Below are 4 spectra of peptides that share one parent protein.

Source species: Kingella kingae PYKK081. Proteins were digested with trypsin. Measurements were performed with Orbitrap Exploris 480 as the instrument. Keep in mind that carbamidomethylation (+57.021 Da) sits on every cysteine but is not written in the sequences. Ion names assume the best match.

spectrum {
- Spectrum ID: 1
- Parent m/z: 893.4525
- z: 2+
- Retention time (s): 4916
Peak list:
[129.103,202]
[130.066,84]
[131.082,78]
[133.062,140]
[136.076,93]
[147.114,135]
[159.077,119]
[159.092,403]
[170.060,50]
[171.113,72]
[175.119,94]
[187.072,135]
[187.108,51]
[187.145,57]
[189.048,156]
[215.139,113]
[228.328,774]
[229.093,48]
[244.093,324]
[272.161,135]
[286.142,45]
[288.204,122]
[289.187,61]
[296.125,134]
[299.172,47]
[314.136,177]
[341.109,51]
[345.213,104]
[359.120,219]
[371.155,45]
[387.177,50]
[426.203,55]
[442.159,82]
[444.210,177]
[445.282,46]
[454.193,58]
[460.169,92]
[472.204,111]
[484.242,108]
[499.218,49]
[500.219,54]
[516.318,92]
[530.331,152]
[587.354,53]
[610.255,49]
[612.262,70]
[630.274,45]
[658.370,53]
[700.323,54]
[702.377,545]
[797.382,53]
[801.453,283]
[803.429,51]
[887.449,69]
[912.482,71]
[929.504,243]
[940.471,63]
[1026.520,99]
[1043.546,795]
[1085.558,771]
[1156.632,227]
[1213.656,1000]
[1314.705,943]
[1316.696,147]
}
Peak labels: 159.077 is a2; 171.113 is internal-GL; 175.119 is y1; 187.072 is b2; 187.145 is internal-IT-CO; 215.139 is internal-IT; 244.093 is b3; 272.161 is internal-ITG; 286.142 is internal-GDI; 288.204 is y2; 341.109 is b4-H2O; 359.120 is b4; 444.210 is a5; 454.193 is b5-H2O; 472.204 is b5; 530.331 is y4; 612.262 is b7-H2O; 630.274 is b7; 702.377 is y6; 801.453 is y7; 912.482 is y8-NH3; 929.504 is y8; 1026.520 is y9-NH3; 1043.546 is y9; 1156.632 is y10; 1213.656 is y11; 1314.705 is y12
Ranking: {"GEGDITGLNQVGDIELR": 0.99}

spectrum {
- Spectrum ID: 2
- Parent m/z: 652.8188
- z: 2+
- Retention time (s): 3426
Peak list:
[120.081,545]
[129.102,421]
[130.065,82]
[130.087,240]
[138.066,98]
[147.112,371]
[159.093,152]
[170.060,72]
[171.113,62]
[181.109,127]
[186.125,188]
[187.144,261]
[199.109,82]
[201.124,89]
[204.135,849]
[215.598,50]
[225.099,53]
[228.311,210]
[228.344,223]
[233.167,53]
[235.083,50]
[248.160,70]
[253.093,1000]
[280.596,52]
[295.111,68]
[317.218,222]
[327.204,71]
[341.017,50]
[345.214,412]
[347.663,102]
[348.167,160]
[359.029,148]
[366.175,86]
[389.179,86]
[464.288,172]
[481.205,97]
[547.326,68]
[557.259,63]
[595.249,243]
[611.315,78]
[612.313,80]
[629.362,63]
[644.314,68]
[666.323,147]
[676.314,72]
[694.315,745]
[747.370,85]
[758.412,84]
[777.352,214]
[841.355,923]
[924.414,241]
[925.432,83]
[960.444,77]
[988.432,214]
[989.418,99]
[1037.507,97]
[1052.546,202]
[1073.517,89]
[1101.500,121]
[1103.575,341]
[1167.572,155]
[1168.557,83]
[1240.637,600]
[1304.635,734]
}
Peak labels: 120.081 is imm(F); 129.102 is y1-H2O; 130.087 is y1-NH3; 147.112 is y1; 171.113 is internal-IG; 186.125 is y2-H2O; 204.135 is y2; 225.099 is a2; 235.083 is b2-H2O; 253.093 is b2; 295.111 is internal-M[Oxidation]F; 317.218 is y3; 347.663 is b6^2; 348.167 is b3-H2O; 366.175 is b3; 464.288 is y4; 481.205 is b4; 547.326 is y5-CH4SO; 595.249 is b5; 611.315 is y5; 644.314 is prec-NH3^2; 666.323 is a6; 676.314 is b6-H2O; 694.315 is b6; 777.352 is b7-CH4SO; 841.355 is b7; 988.432 is b8; 1037.507 is b9-CH4SO; 1052.546 is y9; 1101.500 is b9; 1103.575 is y10-CH4SO; 1167.572 is y10; 1304.635 is prec
Ranking: {"HDLDNVM[Oxidation]FIGK": 0.99}

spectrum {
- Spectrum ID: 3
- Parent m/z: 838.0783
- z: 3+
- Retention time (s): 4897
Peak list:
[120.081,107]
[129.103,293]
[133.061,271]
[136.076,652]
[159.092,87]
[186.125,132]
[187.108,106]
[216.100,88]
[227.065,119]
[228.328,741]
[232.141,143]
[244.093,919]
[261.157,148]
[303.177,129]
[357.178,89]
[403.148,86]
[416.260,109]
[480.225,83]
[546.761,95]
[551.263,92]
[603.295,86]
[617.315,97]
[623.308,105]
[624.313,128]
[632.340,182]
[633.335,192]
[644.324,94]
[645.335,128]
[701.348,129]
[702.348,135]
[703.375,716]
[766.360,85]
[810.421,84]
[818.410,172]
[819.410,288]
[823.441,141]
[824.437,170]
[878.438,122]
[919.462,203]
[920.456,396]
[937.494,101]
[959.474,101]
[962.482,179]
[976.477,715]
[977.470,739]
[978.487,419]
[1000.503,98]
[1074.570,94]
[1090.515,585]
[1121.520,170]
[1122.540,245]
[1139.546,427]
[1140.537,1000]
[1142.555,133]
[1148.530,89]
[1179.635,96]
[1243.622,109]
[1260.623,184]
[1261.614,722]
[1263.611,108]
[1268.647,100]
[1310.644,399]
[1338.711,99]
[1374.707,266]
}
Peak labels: 136.076 is imm(Y); 232.141 is y2; 303.177 is y3; 403.148 is internal-TGDE; 416.260 is y4; 480.225 is y10-NH3^2; 632.340 is y6; 644.324 is b6; 701.348 is b7; 703.375 is y7; 818.410 is y8; 919.462 is y9; 976.477 is y10; 1090.515 is b10; 1121.520 is y11-H2O; 1139.546 is y11; 1260.623 is b12
Ranking: {"KTGDEIGPYELGIYGTDASEIAGR": 0.99}

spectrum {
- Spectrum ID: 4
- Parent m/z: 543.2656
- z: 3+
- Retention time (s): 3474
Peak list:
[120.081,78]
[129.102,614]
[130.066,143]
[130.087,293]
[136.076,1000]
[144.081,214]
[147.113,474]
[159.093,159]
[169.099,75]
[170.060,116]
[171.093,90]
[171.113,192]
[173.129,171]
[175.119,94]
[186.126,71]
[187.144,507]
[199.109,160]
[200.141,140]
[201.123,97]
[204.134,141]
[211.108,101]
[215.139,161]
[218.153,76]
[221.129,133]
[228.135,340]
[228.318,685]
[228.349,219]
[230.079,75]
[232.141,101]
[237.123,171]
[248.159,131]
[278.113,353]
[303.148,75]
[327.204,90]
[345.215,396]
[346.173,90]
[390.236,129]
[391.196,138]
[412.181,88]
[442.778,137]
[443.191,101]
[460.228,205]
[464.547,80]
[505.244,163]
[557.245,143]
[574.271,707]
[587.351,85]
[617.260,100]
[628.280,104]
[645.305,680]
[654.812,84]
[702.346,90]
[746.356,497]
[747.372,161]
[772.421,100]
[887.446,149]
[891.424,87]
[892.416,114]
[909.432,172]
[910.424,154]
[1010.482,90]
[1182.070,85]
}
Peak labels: 136.076 is imm(Y); 175.119 is y1; 200.141 is a2; 211.108 is b2-NH3; 228.135 is b2; 232.141 is y2; 391.196 is b3; 460.228 is y4; 505.244 is b4; 557.245 is y5-NH3; 574.271 is y5; 628.280 is y6-NH3; 645.305 is y6; 702.346 is b6-NH3; 746.356 is y7
Ranking: {"LNYNITYTANNNGR": 0.99}

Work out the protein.
Factor H binding protein-like C-terminal domain-containing protein (NCTC10529_01327, A0AAX2J5H2).

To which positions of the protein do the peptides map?
LNYNITYTANNNGR (242-255), GEGDITGLNQVGDIELR (256-272), KTGDEIGPYELGIYGTDASEIAGR (308-331), HDLDNVMFIGK (336-346).

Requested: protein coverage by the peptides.
Covered: 66 of 353 residues = 19%.